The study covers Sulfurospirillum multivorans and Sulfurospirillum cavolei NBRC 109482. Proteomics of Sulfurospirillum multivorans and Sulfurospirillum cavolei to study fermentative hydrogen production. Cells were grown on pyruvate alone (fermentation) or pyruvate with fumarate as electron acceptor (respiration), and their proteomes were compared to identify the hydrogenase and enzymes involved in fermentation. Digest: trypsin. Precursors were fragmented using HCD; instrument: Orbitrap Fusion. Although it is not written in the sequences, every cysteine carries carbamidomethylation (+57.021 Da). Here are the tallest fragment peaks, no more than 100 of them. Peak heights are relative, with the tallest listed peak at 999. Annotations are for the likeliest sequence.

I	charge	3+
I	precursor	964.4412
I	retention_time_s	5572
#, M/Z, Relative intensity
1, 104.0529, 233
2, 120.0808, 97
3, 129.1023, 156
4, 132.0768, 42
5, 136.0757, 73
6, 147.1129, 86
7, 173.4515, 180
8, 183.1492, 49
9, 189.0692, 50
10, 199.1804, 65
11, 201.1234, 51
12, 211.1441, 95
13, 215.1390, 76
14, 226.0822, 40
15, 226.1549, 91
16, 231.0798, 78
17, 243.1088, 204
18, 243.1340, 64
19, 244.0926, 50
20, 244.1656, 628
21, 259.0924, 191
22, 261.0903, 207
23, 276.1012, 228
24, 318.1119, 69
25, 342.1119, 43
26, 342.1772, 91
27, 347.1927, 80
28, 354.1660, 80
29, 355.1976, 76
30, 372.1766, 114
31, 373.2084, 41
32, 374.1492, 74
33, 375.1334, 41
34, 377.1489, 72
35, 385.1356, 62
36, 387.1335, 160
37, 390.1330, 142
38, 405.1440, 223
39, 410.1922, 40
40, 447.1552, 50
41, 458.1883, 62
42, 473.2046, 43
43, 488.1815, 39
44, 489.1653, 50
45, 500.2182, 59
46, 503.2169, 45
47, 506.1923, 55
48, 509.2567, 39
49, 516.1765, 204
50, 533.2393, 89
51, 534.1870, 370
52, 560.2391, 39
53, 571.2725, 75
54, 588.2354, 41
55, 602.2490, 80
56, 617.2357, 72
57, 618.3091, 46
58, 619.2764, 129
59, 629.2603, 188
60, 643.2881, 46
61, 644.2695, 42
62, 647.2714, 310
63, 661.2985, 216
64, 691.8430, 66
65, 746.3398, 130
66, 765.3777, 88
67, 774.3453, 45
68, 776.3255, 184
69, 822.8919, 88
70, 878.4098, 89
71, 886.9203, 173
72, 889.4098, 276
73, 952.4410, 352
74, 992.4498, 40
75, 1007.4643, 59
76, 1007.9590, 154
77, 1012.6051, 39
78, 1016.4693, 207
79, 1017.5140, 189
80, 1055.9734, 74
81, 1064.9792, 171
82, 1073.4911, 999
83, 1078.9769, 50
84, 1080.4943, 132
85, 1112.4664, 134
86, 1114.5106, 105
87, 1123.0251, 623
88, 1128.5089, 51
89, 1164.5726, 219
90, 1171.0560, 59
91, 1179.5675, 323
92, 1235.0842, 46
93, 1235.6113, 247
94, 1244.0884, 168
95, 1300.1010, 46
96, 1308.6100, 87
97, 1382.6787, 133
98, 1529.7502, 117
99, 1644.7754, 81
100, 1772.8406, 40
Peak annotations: 147.1129 is y1 +K, 244.1656 is y2 +P, 373.2084 is y3 +E, 533.2393 is y4 +C, 661.2985 is y5 +Q, 776.3255 is y6 +D, 889.4098 is y7 +L, 1017.5140 is y8 +K, 509.2567 is y8++, 1164.5726 is y9 +F, 1235.6113 is y10 +A, 618.3091 is y10++, 1382.6787 is y11 +F, 691.8430 is y11++, 1529.7502 is y12 +F, 765.3777 is y12++, 1644.7754 is y13 +D, 822.8919 is y13++, 1772.8406 is y14 +Q, 886.9203 is y14++, 952.4410 is y15++ +M, 1016.4693 is y16++ +Q, 1073.4911 is y17++ +N, 1123.0251 is y18++ +V, 1179.5675 is y19++ +L, 1244.0884 is y20++ +E, 1308.6100 is y21++ +E, 276.1012 is b3 +SGM, 405.1440 is b4 +E, 534.1870 is b5 +E, 647.2714 is b6 +L, 746.3398 is b7 +V, 129.1023 is y1-H2O, 226.1549 is y2-H2O, 355.1976 is y3-H2O, 643.2881 is y5-H2O, 644.2695 is y5-NH3, 878.4098 is y14-NH3++, 1007.4643 is y16-H2O++, 1007.9590 is y16-NH3++, 1064.9792 is y17-NH3++, 1114.5106 is y18-NH3++, 1235.0842 is y20-H2O++, 1300.1010 is y21-NH3++, 387.1335 is b4-H2O, 516.1765 is b5-H2O, 629.2603 is b6-H2O, 377.1489 is a4, 506.1923 is a5, 619.2764 is a6, 189.0692 is int(GM), 215.1390 is int(EL-CO), 243.1088 is int(NQ), 243.1340 is int(EL), 244.0926 is int(QD), 259.0924 is int(EE), 261.0903 is int(ME), 318.1119 is int(GME), 342.1772 is int(VNQ), 354.1660 is int(EEL-H2O), 372.1766 is int(EEL), 374.1492 is int(NQM), 375.1334 is int(MQD), 390.1330 is int(MEE), 447.1552 is int(GMEE), 503.2169 is int(MEEL), 104.0529 is immonium M, 120.0808 is immonium F
Rank 1: SGMEELVNQMQDFFAFKLDQCEPK
Assignment confidence: very high
PTMs: only the fixed ones; Formula: C126H191N31O41S3; Monoisotopic mass: 2890.2976 Da; Precursor error: +1.4 ppm; Share of listed intensity explained: 84%; Backbone bonds with an ion: 21 of 23; Source protein: Aspartate-semialdehyde dehydrogenase (asd, A0AA86ALF7); Species: Sulfurospirillum multivorans; Observed mass: 2890.302 Da; Residues whose order the peaks leave open: S1-M3